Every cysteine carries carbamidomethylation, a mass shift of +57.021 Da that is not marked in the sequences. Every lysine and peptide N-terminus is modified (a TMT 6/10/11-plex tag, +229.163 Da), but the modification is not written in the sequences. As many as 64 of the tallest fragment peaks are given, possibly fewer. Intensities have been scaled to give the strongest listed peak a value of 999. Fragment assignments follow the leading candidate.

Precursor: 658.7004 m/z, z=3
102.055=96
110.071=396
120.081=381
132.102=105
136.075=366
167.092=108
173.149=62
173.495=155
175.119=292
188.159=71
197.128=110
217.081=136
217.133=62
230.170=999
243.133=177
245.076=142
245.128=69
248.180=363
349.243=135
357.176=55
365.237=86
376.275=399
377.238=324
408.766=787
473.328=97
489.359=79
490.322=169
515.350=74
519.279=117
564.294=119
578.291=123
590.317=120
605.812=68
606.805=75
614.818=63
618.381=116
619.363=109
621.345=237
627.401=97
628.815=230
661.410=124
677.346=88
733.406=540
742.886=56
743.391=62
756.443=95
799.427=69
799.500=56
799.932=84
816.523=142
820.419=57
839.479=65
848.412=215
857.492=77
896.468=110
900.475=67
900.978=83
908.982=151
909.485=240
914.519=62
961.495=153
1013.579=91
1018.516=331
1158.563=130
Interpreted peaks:
120.081 → immonium F
136.075 → immonium Y
175.119 → y1
230.170 → intact tag
349.243 → a1
357.176 → int. LQD
377.238 → b1
408.766 → y5^2
490.322 → b2
515.350 → y2-17
618.381 → b3
621.345 → y8^2
733.406 → b4
742.886 → y10^2
743.391 → y10^2 isotope
799.427 → y11^2
799.500 → y5-17
799.932 → y11^2 isotope
816.523 → y5
896.468 → b5
914.519 → y6-17
1158.563 → b7
Peptide: FLQDYFDGNLKR
Probability: 99%
Chemical formula: C86[13C]8H142N20[15N]2O24 | Monoisotopic mass: 1973.0776 Da | Share of listed intensity explained: 48% | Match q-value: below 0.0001 | Observed mass: 1973.079 Da | Residues the ladder does not order: F6-D7, G8-K11

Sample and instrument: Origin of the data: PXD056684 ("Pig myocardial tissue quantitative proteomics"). The sample was obtained from Sus scrofa domesticus. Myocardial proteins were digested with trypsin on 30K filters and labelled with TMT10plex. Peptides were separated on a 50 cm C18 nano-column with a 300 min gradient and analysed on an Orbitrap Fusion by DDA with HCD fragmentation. Digestion protease: trypsin. Setup: Orbitrap Fusion, HCD.